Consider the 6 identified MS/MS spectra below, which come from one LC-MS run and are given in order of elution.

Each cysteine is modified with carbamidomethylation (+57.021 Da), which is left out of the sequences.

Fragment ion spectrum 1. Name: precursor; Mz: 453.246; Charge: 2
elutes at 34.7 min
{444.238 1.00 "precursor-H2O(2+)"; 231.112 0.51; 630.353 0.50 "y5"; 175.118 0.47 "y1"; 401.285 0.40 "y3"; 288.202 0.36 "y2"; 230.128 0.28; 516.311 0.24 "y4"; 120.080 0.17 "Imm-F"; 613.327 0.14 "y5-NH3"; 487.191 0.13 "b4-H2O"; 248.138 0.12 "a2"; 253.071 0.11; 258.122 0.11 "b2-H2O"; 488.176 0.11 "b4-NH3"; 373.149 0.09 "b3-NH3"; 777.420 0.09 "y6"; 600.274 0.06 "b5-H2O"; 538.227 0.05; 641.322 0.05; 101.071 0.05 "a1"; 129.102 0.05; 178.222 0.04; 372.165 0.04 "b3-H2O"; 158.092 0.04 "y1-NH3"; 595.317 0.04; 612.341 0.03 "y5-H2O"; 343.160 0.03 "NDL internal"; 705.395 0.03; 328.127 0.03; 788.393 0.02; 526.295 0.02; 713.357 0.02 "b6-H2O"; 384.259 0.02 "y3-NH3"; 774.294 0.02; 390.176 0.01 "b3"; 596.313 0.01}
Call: QFNDLLR, 99%
Cleavages seen: 6 of 6
Taxon: Mycolicibacterium smegmatis
Precursor neutral mass: 904.477 Da

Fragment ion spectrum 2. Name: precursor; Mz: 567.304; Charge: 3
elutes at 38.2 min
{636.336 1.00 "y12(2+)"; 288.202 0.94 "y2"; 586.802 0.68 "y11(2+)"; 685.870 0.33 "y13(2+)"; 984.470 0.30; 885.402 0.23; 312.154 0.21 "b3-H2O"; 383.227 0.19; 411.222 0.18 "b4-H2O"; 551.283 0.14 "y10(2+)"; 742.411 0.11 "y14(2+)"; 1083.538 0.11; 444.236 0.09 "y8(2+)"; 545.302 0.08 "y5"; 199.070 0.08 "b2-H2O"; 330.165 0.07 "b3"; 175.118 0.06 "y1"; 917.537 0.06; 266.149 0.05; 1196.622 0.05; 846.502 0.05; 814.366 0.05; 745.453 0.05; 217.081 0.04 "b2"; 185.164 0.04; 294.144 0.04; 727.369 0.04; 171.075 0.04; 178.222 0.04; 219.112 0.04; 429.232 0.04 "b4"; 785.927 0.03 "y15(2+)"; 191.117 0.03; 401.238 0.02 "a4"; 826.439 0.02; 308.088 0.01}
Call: ESLVVAVDRADAADLR, 99%
Cleavages seen: 10 of 15
Taxon: Mycolicibacterium smegmatis
Precursor neutral mass: 1698.890 Da

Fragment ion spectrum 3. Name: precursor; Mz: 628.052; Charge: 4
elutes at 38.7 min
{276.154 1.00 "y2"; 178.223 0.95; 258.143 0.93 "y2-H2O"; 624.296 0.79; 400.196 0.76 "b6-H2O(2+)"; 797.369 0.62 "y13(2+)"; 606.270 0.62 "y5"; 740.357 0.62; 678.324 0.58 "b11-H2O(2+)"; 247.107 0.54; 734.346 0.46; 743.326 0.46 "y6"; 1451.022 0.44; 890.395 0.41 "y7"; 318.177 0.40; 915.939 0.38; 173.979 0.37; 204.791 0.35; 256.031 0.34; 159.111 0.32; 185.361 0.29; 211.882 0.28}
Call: QYFLQHVNQNTVFFHSQDEK, 90%
Cleavages seen: 5 of 19
Taxon: Mycolicibacterium smegmatis
Precursor neutral mass: 2508.179 Da

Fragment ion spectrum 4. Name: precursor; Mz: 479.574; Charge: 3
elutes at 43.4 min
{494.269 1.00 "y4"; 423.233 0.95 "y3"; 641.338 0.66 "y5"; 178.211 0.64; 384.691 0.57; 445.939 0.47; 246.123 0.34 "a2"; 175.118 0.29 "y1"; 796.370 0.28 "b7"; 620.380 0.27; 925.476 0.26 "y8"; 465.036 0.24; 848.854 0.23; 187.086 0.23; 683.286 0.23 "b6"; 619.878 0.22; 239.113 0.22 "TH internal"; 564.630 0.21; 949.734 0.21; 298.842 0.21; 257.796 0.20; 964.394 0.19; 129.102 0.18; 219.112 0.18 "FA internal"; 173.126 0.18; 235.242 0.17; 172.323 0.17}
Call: SWTHNGLFAFTR, 99%
Cleavages seen: 6 of 11
Taxon: Mycolicibacterium smegmatis
Precursor neutral mass: 1435.700 Da

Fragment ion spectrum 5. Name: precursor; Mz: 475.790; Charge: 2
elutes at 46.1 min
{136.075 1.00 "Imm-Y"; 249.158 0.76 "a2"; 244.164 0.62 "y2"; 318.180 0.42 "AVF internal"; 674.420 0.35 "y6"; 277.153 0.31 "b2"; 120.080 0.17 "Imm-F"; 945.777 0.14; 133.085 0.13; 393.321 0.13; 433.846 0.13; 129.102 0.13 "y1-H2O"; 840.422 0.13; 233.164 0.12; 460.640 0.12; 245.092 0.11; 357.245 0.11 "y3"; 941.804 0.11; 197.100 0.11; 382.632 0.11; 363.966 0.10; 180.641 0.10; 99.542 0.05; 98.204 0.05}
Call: YLAVFIPK, 90%
Cleavages seen: 3 of 7
Taxon: Mycolicibacterium smegmatis
Precursor neutral mass: 949.565 Da

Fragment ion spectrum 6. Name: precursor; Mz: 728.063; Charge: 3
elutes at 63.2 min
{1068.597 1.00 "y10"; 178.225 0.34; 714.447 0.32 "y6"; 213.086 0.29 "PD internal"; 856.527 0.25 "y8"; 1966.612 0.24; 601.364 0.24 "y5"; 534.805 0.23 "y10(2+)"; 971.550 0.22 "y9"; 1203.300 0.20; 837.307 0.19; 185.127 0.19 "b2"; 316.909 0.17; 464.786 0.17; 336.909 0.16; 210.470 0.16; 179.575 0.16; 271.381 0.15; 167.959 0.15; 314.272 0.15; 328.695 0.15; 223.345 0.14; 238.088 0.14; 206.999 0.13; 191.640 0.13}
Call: LAAIDSNLTSQPDAALVDVLR, 90%
Cleavages seen: 6 of 20
Taxon: Mycolicibacterium smegmatis
Precursor neutral mass: 2181.167 Da

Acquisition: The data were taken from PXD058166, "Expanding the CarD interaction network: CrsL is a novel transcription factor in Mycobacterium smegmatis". Origin (species): Mycolicibacterium smegmatis. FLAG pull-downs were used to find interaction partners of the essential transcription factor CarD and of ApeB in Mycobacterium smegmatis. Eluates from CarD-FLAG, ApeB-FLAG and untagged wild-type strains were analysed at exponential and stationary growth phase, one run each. Recorded for this sample: material: cells; genotype: CarD-FLAG; treatment: anhydrotetracycline induction; dose: 1 ng/mL anhydrotetracycline; time: stationary phase (24 h); medium: Middlebrook 7H9 with 0.2% glycerol and 0.05% Tween 80; extract: anti-FLAG immunoprecipitation eluate. Proteolytic enzyme: trypsin. Which instrument and fragmentation? Orbitrap Fusion Lumos and HCD.